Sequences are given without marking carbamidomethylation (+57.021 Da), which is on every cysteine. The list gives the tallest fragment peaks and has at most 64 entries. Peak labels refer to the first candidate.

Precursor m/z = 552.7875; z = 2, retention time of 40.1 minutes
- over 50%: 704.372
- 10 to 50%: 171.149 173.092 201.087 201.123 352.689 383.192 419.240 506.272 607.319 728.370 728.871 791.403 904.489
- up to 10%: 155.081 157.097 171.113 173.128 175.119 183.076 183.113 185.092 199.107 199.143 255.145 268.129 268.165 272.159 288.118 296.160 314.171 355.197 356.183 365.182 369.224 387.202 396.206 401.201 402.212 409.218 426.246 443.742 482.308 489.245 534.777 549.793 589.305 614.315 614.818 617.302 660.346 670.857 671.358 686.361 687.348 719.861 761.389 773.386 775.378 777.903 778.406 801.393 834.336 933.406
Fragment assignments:
m/z 704.372: y6
m/z 791.403: y7
m/z 201.087: b2
m/z 352.689: y6++
m/z 173.092: a2
m/z 607.319: y5
m/z 904.489: y8
m/z 506.272: y4
m/z 419.240: y3
m/z 383.192: b4-H2O
m/z 201.123: int(LS)
m/z 296.160: b3-H2O
m/z 183.076: b2-H2O
m/z 314.171: b3
m/z 173.128: int(LS-CO)
m/z 402.212: y3-NH3
m/z 175.119: y1
m/z 686.361: y6-H2O
m/z 687.348: y6-NH3
m/z 396.206: y7++
m/z 183.113: int(LS-H2O)
m/z 401.201: b4
m/z 171.113: int(PT-CO)
m/z 199.107: int(PT)
m/z 387.202: y7-H2O++
m/z 185.092: int(SP)
m/z 272.159: int(ALS)
m/z 157.097: int(SP-CO)
m/z 443.742: y8-H2O++
m/z 489.245: y4-NH3
m/z 589.305: y5-H2O
Assignment: EALSPTSPFR
Posterior probability: 99%
Matched intensity: 73% | Bonds covered: 7 of 9 | Source protein: Proline and serine-rich protein 2 (PROSER2, Q86WR7) | Position in protein: 209-218 | Stretches of unproven order: E1-A2, P8-F9

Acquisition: Material from Homo sapiens was analysed. Fragmentation type: HCD.